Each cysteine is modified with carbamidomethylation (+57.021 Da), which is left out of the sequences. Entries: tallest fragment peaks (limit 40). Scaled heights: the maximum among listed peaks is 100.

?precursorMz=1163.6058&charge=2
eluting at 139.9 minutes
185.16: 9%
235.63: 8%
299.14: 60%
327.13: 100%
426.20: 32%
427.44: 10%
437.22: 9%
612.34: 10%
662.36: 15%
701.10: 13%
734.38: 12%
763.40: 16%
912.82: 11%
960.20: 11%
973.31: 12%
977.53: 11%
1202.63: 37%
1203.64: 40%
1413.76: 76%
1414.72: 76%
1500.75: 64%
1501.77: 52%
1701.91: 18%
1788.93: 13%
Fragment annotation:
299.14 a2
327.13 b2
426.20 b3
437.22 internal-PNPQ
662.36 y6
763.40 y7
977.53 y9
1202.63 y11
1203.64 y11 13C
1413.76 y13
1500.75 y14
Rank 1: YYVLSSLSPNPQTLTALMEAK (confidence 0.90)
Mods: none
Calculated monoisotopic mass: 2325.1926 Da
Mass error: +1.9 ppm
Intensity explained: 64%
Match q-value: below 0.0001
From protein: Microtubule-associated protein futsch,Electromotor neuron-associated protein 2 (MEDL_48354, A0A8S3TQ29)
Location: 1329-1349
Protein's organism: Mytilus edulis
Precursor neutral mass: 2325.197 Da

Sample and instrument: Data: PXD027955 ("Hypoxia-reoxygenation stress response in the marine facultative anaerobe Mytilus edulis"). In terms of species, the sample is from Mytilus edulis. The sample: material: digestive gland mitochondria; extract: phosphoprotein enrichment; treatment: normoxic control. Proteins were cut into peptides with trypsin. Tandem mass spectra were obtained on Q Exactive.